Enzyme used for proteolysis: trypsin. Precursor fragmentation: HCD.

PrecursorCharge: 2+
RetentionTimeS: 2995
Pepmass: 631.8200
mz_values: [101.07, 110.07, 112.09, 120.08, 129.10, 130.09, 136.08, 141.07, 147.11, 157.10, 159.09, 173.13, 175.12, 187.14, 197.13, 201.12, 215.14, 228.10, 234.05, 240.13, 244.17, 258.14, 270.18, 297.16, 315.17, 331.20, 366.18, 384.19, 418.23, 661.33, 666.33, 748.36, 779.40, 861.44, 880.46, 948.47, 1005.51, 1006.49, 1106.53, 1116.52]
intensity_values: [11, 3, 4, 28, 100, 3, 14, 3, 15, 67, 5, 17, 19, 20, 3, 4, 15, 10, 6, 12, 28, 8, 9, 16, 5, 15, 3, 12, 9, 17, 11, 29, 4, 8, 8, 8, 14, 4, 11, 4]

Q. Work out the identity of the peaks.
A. 147.11 = y_1 +K; 244.17 = y_2 +P; 331.20 = y_3 +S; 418.23 = y_4 +S; 661.33 = y_6 +GW; 748.36 = y_7 +S; 861.44 = y_8 +L; 948.47 = y_9 +S; 1005.51 = y_10 +G; 1106.53 = y_11 +T; 157.10 = b_1 +[Carbamyl]-L; 258.14 = b_2 +T; 315.17 = b_3 +G; 1116.52 = b_11; 130.09 = y_1-NH3; 240.13 = b_2-H2O; 297.16 = b_3-H2O; 384.19 = b_4-H2O; 129.10 = a_1; 173.13 = int SL-CO; 201.12 = int SL; 159.09 = Imm-W

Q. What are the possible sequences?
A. [Carbamyl]-LTGSLSGWSSPK
Estimated probability: 99%